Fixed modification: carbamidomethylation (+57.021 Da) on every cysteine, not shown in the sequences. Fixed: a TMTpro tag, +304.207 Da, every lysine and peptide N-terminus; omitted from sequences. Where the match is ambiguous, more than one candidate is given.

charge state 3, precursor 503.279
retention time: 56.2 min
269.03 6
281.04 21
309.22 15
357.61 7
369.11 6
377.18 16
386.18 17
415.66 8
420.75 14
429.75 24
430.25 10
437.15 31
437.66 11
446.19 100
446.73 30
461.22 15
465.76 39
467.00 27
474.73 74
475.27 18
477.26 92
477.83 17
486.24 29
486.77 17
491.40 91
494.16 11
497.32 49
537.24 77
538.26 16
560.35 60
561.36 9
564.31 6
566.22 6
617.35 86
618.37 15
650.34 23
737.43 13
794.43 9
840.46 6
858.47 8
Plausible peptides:
#1 VGVGPGSICTTR (prob. 0.99)
Molecular formula: C57[13C]7H111N17[15N]2O20S; Calculated monoisotopic mass: 1506.8149 Da; Explained intensity: 70%; Cleavages seen: 8 of 11; Protein: Inosine-5'-monophosphate dehydrogenase (guaB, A0A291QED6); Position in protein: 304-315; Organism: Streptomyces formicae; Residues the ladder does not order: V1-G2, T10-R12
Explained peaks: y3 = 377.18 | y4 = 537.24 | y4^2 = 269.03 | y5 = 650.34 | y6 = 737.43 | y6^2 = 369.11 | y7 = 794.43 | y8^2 = 446.19 | y9^2 = 474.73 | b2 = 461.22 | b3 = 560.35 | b4 = 617.35 | b4^2 = 309.22 | b5^2 = 357.61 | b6^2 = 386.18 | b7 = 858.47 | b7^2 = 429.75 | b8^2 = 486.24 | b9^2 = 566.22 | b7-18 = 840.46 | b7-18^2 = 420.75 | b8-18^2 = 477.26 | parent-18^3 = 497.32 | y4+i = 538.26 | b3+i = 561.36 | b4+i = 618.37

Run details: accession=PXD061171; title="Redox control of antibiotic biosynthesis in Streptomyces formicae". Sample origin: Streptomyces formicae. Sample details: material: whole-cell biomass; medium: SFM agar; time: 5 days growth. The protease here was trypsin. Instrument: Orbitrap Eclipse, CID. Fragments were measured at unit resolution, so match them within 0.5 m/z.